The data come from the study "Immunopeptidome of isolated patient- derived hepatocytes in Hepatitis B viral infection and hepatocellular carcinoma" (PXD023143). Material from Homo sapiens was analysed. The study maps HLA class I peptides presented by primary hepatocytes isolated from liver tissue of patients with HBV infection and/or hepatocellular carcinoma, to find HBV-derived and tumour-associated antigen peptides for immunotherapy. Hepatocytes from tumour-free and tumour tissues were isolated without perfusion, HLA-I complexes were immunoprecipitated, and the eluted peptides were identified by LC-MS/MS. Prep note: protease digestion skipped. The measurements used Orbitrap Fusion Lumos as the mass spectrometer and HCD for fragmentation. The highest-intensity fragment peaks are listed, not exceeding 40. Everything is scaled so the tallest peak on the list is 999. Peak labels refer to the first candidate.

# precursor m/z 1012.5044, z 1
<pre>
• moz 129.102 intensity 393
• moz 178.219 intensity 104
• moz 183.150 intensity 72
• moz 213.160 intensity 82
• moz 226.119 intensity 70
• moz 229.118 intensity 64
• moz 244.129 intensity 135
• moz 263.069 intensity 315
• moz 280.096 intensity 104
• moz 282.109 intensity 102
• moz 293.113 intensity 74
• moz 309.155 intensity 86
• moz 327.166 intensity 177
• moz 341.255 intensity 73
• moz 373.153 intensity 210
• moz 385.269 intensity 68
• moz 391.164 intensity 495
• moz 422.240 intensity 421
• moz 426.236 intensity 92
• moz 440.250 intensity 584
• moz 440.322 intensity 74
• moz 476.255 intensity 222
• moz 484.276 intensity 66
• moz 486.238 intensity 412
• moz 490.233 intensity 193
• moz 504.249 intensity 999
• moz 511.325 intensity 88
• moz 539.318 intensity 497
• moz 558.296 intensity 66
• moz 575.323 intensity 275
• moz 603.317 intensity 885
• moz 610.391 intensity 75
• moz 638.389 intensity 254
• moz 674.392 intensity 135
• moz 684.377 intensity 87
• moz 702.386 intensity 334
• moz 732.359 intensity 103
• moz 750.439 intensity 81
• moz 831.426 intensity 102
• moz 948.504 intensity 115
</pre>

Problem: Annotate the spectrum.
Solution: 750.439 [y6], 263.069 [b2], 391.164 [b3], 504.249 [b4], 603.317 [b5], 702.386 [b6], 831.426 [b7], 293.113 [y2-H2O], 327.166 [b3-CH4SO], 440.250 [b4-CH4SO], 486.238 [b4-H2O], 539.318 [b5-CH4SO], 638.389 [b6-CH4SO], 684.377 [b6-H2O], 476.255 [a4], 575.323 [a5], 674.392 [a6], 948.504 [precursor-CH4SO], 213.160 [int. LV], 229.118 [int. VE], 244.129 [int. DK], 341.255 [int. KLV], 440.322 [int. KLVV]

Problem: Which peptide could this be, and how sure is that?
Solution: M[+15.9949]DKLVVEY
Posterior probability: 0.99

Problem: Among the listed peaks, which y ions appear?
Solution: y6.

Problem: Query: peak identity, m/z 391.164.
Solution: The ion b3 accounts for m/z 391.164: the first 3 residues (MDK), charge 1+.

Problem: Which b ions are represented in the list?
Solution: b2, b3, b4, b5, b6 and b7.